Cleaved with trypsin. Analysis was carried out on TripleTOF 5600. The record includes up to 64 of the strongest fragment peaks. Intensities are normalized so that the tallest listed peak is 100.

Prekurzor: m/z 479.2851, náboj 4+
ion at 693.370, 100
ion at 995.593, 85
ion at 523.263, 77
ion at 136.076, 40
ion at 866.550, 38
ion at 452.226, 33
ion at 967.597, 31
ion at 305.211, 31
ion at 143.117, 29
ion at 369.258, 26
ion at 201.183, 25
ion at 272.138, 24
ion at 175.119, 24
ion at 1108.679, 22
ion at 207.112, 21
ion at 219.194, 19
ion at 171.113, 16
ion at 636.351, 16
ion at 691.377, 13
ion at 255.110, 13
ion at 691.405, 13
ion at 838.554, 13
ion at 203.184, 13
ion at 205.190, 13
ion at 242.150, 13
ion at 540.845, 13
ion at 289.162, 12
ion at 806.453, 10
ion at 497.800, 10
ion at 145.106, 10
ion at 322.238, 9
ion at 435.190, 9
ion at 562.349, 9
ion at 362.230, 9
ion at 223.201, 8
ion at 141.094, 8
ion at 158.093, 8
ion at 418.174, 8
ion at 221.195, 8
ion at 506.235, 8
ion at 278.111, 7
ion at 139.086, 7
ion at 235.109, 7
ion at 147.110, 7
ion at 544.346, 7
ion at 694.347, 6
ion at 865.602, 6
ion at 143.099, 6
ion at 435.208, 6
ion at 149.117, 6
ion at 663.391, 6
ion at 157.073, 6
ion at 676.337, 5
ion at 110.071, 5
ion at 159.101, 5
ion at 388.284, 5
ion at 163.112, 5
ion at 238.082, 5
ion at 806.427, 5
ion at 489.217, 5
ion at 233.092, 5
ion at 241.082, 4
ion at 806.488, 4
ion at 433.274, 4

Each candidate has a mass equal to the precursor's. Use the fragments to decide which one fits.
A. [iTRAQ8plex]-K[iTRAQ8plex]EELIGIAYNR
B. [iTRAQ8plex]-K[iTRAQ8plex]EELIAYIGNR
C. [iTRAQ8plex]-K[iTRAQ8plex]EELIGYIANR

[iTRAQ8plex]-K[iTRAQ8plex]EELIGIAYNR, listed as A. Matching b and y ions: 11 for A, 8 for B and 9 for C.

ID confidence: 99%
Assignments:
136.08	imm(Y)
143.12	int IG-CO
158.09	y1-NH3
171.11	int IG
175.12	y1
207.11	int AY-CO
235.11	int AY
242.15	int GIA
272.14	y2-NH3
289.16	y2
305.21	tag ion
369.26	b1 2+
452.23	y3
506.24	y4-NH3
523.26	y4
636.35	y5
676.34	y6-NH3
693.37	y6
806.45	y7
838.55	a2
866.55	b2
967.60	a3
995.59	b3
1108.68	b4